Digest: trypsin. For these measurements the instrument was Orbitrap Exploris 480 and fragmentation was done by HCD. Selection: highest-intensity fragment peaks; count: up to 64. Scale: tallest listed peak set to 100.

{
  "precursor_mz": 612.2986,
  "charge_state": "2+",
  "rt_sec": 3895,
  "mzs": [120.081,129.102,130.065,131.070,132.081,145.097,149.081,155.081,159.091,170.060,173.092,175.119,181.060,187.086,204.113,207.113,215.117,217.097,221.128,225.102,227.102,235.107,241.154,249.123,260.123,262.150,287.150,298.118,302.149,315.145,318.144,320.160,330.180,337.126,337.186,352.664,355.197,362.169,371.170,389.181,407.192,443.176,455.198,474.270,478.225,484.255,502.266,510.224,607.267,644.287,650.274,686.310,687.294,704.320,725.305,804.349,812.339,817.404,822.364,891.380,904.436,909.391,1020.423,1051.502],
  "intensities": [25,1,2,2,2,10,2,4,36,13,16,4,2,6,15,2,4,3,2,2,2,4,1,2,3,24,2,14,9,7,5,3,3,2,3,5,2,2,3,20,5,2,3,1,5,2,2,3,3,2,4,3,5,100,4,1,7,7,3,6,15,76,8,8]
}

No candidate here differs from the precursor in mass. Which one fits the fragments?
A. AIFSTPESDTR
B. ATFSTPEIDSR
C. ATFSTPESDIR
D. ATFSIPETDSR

The answer is D. The counts of b and y ions that match are 5 for A, 8 for B, 7 for C and 12 for D.

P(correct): 99%
What each peak is: y1+ at 175.119, y2+ at 262.150, y4+ at 478.225, y5+ at 607.267, y6+ at 704.320, y6++ at 352.664, y7+ at 817.404, y8+ at 904.436, y9+ at 1051.502, b2+ at 173.092, b3+ at 320.160, b4+ at 407.192, y6-H2O+ at 686.310, y6-NH3+ at 687.294, b2-H2O+ at 155.081, b3-H2O+ at 302.149, b4-H2O+ at 389.181, b5-H2O+ at 502.266, a2+ at 145.097, internal FS-CO at 207.113, internal FS-H2O at 217.097, internal TF-CO at 221.128, internal PE at 227.102, internal FS at 235.107, internal TF at 249.123, internal PETD at 443.176, imm. F at 120.081